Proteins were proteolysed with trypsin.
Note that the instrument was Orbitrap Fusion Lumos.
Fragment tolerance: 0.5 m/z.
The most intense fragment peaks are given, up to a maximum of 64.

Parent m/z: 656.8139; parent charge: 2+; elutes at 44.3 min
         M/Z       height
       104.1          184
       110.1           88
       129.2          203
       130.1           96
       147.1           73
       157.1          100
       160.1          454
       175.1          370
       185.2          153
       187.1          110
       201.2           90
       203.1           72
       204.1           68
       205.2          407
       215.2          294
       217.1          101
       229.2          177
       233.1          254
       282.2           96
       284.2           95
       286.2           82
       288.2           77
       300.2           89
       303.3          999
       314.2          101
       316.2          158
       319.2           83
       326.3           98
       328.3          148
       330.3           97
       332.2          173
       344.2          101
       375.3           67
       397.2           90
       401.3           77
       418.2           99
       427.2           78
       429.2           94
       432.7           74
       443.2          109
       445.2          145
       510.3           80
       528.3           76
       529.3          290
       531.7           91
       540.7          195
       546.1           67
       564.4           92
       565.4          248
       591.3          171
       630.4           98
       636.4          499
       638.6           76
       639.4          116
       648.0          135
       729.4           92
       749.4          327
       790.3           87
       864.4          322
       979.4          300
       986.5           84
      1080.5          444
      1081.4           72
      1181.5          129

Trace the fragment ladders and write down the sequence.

From precursor m/z 656.8139 and charge 2+, the neutral mass comes to 1311.613 Da.

The y ladder begins at 19.018 (water plus a proton) and is read from the C-terminus:
y1 175.1: +156.1 = R
y2 303.3: +128.2 = K/Q
y3 418.2: +114.9 = D
y4 565.4: +147.2 = F
y5 636.4: +71.0 = A
y6 749.4: +113.0 = L/I
y7 864.4: +115.0 = D
y8 979.4: +115.0 = D
y9 1080.5: +101.1 = T
y10 1181.5: +101.0 = T
Delta mass, final y ion to intact peptide (MH+): 131.1 = M

The match is MTTDDLAFDKR (calculated mass 1311.613 Da). The steps do not tell L from I or K from Q, so the letters chosen there are not shown by the ladders.

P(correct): 99%
Fragment ions:
- y1-H2O, 157.1
- y1, 175.1
- a2, 205.2
- b2-H2O, 215.2
- b2, 233.1
- y2-NH3, 286.2
- y2, 303.3
- b3-H2O, 316.2
- y6^2, 375.3
- y3-NH3, 401.3
- y3, 418.2
- y7^2, 432.7
- y9^2, 540.7
- b5-H2O, 546.1
- y4, 565.4
- y10^2, 591.3
- y5, 636.4
- precursor-H2O^2, 648.0
- y6, 749.4
- y7, 864.4
- y8, 979.4
- y9, 1080.5
- y9 M+1, 1081.4
- y10, 1181.5